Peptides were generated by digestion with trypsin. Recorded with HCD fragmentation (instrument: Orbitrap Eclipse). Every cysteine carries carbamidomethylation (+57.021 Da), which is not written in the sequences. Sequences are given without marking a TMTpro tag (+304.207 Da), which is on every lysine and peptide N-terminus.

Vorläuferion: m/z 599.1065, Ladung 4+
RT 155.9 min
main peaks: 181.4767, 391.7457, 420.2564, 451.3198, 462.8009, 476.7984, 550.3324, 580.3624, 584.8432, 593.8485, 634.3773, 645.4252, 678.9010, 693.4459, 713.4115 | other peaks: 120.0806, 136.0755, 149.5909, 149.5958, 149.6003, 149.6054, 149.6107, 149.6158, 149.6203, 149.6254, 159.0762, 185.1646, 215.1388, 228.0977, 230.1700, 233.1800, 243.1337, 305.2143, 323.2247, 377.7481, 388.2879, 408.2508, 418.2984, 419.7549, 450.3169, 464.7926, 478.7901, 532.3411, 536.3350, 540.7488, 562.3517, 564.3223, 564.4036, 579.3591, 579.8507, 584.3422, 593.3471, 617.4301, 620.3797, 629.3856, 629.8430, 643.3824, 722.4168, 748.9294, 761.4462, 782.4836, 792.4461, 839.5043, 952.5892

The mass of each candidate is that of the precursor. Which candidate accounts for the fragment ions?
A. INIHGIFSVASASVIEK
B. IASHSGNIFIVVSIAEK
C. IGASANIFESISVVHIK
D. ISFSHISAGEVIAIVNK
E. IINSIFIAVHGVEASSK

A

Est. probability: 0.99
Marked peaks: F immonium 120.0806; internal AS 159.0762; internal IE-CO 215.1388; internal IE 243.1337; cleaved tag 305.2143; b4^2+ 391.7457; b1 418.2984; b5^2+ 420.2564; y1 451.3198; b6^2+ 476.7984; b2 532.3411; b7^2+ 550.3324; y2-H2O 562.3517; y2 580.3624; b8-H2O^2+ 584.8432; b8^2+ 593.8485; a3 617.4301; b9-H2O^2+ 634.3773; b9^2+ 643.3824; b3 645.4252; b10^2+ 678.9010; y3 693.4459; b11-H2O^2+ 713.4115; b11^2+ 722.4168; b12-H2O^2+ 748.9294; b4 782.4836; b13-H2O^2+ 792.4461; b5 839.5043; b6 952.5892